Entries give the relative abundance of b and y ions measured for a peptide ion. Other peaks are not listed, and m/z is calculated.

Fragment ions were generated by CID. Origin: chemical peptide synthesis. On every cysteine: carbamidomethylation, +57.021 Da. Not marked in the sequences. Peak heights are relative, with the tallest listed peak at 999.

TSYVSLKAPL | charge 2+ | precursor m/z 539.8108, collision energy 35
(189.0870, 50) [b2]
(229.1547, 569) [y2]
(300.1918, 220) [y3]
(352.1503, 250) [b3]
(425.7371, 100) [b8²⁺]
(428.2867, 330) [y4]
(445.7709, 300) [y8²⁺]
(451.2187, 360) [b4]
(474.2635, 160) [b9²⁺]
(489.2870, 40) [y9²⁺]
(628.4028, 999) [y6]
(651.3348, 160) [b6]
(727.4713, 470) [y7]
(779.4298, 170) [b7]
(850.4669, 909) [b8]
(890.5346, 310) [y8]

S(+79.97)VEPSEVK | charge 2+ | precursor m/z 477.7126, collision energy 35
(147.1128, 40) [y1]
(246.1812, 110) [y2]
(267.0740, 170) [b2]
(280.1579, 40) [y5²⁺]
(344.6792, 80) [y6²⁺]
(375.2238, 50) [y3]
(394.2134, 30) [y7²⁺]
(396.1166, 420) [b3]
(462.2558, 80) [y4]
(559.3086, 999) [y5]
(580.2014, 30) [b5]
(688.3512, 300) [y6]
(709.2440, 40) [b6]
(808.3124, 70) [b7]

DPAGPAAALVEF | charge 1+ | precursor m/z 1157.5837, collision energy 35
(394.1973, 20) [y3]
(509.2354, 20) [b6]
(580.2725, 90) [b7]
(649.3555, 80) [y6]
(651.3097, 140) [b8]
(764.3937, 320) [b9]
(817.4454, 50) [y8]
(863.4622, 999) [b10]
(874.4669, 70) [y9]
(945.5040, 20) [y10]
(992.5048, 739) [b11]
(1042.5568, 20) [y11]

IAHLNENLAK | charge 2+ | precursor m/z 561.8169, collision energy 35
(218.1499, 20) [y2]
(322.1874, 120) [b3]
(435.2714, 50) [b4]
(445.2769, 30) [y4]
(469.7563, 999) [y8²⁺]
(505.2749, 190) [y9²⁺]
(549.3143, 20) [b5]
(574.3195, 20) [y5]
(678.3569, 20) [b6]
(688.3624, 170) [y6]
(792.3999, 30) [b7]
(801.4465, 180) [y7]
(905.4839, 30) [b8]
(938.5054, 40) [y8]
(976.5211, 50) [b9]

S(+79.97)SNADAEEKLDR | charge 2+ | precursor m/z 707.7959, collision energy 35
(255.0377, 20) [b2]
(290.1459, 190) [y2]
(369.0806, 60) [b3]
(395.2087, 10) [y6²⁺]
(403.2299, 190) [y3]
(430.7273, 90) [y7²⁺]
(440.1177, 140) [b4]
(488.2407, 40) [y8²⁺]
(523.7593, 340) [y9²⁺]
(531.3250, 380) [y4]
(555.1447, 80) [b5]
(563.2266, 20) [b10²⁺]
(580.7808, 539) [y10²⁺]
(620.7401, 30) [b11²⁺]
(624.2968, 999) [y11²⁺]
(626.1818, 50) [b6]
(660.3675, 270) [y5]
(755.2244, 30) [b7]
(789.4101, 210) [y6]
(860.4472, 889) [y7]
(884.2670, 30) [b8]
(975.4742, 340) [y8]
(1012.3619, 10) [b9]
(1046.5112, 260) [y9]
(1125.4459, 70) [b10]
(1160.5542, 10) [y10]
(1240.4729, 190) [b11]

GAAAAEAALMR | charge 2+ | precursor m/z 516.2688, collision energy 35
(175.1190, 170) [y1]
(200.1030, 140) [b3]
(271.1401, 290) [b4]
(281.1625, 40) [y5²⁺]
(306.1594, 729) [y2]
(342.1772, 420) [b5]
(381.2024, 20) [y7²⁺]
(416.7209, 50) [y8²⁺]
(419.2435, 729) [y3]
(452.2395, 410) [y9²⁺]
(471.2198, 420) [b6]
(487.7580, 300) [y10²⁺]
(490.2806, 709) [y4]
(542.2569, 470) [b7]
(561.3177, 749) [y5]
(613.2940, 589) [b8]
(690.3604, 999) [y6]
(726.3781, 669) [b9]
(761.3975, 969) [y7]
(832.4346, 270) [y8]
(857.4186, 350) [b10]
(903.4717, 80) [y9]

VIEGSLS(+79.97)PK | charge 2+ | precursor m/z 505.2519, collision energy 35
(213.1598, 200) [b2]
(244.1656, 30) [y2]
(262.6276, 20) [y4²⁺]
(342.2024, 50) [b3]
(399.2238, 30) [b4]
(411.1639, 150) [y3]
(455.7177, 999) [y8²⁺]
(486.2558, 60) [b5]
(524.2480, 20) [y4]
(599.3399, 30) [b6]
(611.2800, 30) [y5]
(668.3015, 150) [y6]
(766.3383, 10) [b7]
(797.3441, 500) [y7]
(863.3911, 20) [b8]
(910.4282, 20) [y8]

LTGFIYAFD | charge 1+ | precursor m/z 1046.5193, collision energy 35
(419.2289, 20) [b4]
(515.2136, 130) [y4]
(532.3130, 120) [b5]
(628.2977, 90) [y5]
(695.3763, 200) [b6]
(766.4134, 529) [b7]
(775.3661, 30) [y6]
(832.3876, 40) [y7]
(913.4818, 999) [b8]
(933.4352, 60) [y8]

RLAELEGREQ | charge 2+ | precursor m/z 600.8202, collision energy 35
(341.2296, 51) [b3]
(463.2643, 487) [b8²⁺]
(470.2722, 384) [b4]
(489.2416, 819) [y4]
(527.7856, 589) [b9²⁺]
(583.3562, 563) [b5]
(618.2842, 51) [y5]
(712.3988, 999) [b6]
(731.3682, 384) [y6]
(769.4203, 102) [b7]
(860.4108, 51) [y7]
(931.4479, 154) [y8]
(1044.5320, 179) [y9]

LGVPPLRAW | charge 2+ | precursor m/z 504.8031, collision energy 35
(270.1812, 60) [b3]
(370.2161, 999) [y6²⁺]
(419.7503, 50) [y7²⁺]
(642.3722, 30) [y5]
(739.4250, 220) [y6]